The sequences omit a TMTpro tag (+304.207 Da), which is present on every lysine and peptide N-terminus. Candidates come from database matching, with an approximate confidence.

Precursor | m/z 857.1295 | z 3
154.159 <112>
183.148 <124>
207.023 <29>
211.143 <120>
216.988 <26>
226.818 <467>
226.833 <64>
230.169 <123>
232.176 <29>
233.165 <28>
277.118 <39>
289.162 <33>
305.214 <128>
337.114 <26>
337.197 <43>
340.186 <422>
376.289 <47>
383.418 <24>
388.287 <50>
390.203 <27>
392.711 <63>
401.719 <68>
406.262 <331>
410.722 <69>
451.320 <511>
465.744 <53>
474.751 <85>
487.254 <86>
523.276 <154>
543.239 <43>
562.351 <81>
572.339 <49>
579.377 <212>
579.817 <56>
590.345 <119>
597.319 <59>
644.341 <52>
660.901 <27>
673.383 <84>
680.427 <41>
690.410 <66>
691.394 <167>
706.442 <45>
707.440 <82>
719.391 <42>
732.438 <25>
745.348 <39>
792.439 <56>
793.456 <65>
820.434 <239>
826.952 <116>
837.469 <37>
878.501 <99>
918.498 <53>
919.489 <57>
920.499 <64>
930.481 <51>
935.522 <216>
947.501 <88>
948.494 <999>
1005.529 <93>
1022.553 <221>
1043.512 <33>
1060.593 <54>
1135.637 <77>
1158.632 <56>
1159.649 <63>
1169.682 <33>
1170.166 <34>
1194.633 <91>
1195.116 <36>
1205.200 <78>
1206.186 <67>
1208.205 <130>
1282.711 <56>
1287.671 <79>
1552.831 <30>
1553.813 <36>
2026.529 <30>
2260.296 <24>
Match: TPSTEQPIEFLSGGNQQK [99%]
Modifications: only the fixed ones | Chemical formula: C100[13C]14H183N25[15N]4O37 | Monoisotopic mass: 2568.3681 Da | Mass error: -0.5 ppm | Share of listed intensity explained: 62% | Cleavages seen: 14 of 17 | Measured neutral mass: 2568.367 Da
Matched peaks: 183.148: int(PI-CO); 211.143: int(PI); 277.118: int(EF); 305.214: whole tag; 340.186: int(PIE); 390.203: int(IEF); 406.262: b1; 451.320: y1; 487.254: int(PIEF); 543.239: int(PSTEQ); 562.351: a3; 572.339: b3-H2O; 579.377: y2; 590.345: b3; 673.383: b4-H2O; 690.410: y3-NH3; 691.394: b4; 707.440: y3; 792.439: a5; 820.434: b5; 878.501: y5; 918.498: y6-NH3; 920.499: a6; 930.481: b6-H2O; 935.522: y6; 948.494: b6; 1005.529: y7-NH3; 1022.553: y7; 1135.637: y8; 1158.632: b8; 1282.711: y9; 1287.671: b9

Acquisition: Protein digestion was performed with trypsin. The instrument used was Orbitrap Fusion Lumos.